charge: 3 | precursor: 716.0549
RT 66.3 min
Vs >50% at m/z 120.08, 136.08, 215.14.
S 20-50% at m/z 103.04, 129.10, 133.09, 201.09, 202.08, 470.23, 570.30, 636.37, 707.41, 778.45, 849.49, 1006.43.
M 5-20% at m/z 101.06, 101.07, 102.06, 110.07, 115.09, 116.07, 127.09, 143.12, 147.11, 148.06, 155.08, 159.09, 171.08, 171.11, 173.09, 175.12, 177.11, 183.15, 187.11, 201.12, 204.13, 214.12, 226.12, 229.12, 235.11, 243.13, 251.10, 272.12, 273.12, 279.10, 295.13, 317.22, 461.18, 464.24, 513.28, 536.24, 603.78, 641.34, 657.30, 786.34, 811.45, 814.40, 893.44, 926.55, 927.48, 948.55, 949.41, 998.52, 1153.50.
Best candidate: SNAEALEVIAEAVAAAGYVLGK
Estimated confidence: secure, 99%
Not ruled out: none in contention
Formula: C95H156N24O32; Monoisotopic mass: 2145.1317 Da; Precursor mass error: +5.2 ppm; Cleavages seen: 13 of 21; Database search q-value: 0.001; Residues the ladder does not order: S1-N2, E4-V8, E11-A12, G17-V19
Peaks accounted for: 136.08 imm Y, 849.49 y9, 778.45 y8, 707.41 y7, 202.08 b2, 636.37 y6, 129.10 y1-H2O, 204.13 y2, 814.40 b8, 317.22 y3, 102.06 imm E, 948.55 y10, 147.11 y1, 273.12 b3, 214.12 internal AAA, 272.12 internal AEA, 998.52 b10, 927.48 b9, 187.11 y2-NH3

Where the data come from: Cleavage enzyme: trypsin. Setup: Orbitrap Exploris 480, HCD.